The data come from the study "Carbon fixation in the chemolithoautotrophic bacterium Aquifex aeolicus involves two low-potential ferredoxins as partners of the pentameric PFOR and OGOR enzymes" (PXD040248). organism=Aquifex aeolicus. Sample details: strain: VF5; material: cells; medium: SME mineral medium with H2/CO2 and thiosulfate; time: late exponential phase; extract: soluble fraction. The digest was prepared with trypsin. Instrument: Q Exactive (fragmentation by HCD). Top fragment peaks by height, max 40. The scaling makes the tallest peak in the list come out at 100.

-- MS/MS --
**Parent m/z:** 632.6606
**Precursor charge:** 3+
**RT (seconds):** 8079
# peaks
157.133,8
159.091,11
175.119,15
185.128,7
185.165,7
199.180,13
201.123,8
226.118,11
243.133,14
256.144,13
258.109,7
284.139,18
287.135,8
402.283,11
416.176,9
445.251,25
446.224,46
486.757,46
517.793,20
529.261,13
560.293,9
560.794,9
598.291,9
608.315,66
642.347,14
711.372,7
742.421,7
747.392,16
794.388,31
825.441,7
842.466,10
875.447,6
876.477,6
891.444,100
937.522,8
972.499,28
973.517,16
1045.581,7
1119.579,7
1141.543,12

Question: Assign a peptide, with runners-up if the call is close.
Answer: SAQELLLSYPWYGNVR - high, 99%

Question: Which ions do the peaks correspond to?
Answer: Imm-W at 159.091, y1 at 175.119, int(LS) at 201.123, int(EL) at 243.133, int(PW-CO) at 256.144, int(QE) at 258.109, int(PW) at 284.139, b3 at 287.135, b4 at 416.176, y4 at 445.251, y7^2 at 446.224, b5 at 529.261, y5 at 608.315, b6 at 642.347, y6 at 794.388, b8-NH3 at 825.441, b8 at 842.466, y7 at 891.444, y9 at 1141.543

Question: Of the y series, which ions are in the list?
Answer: y1, y4, y5, y6, y7 and y9.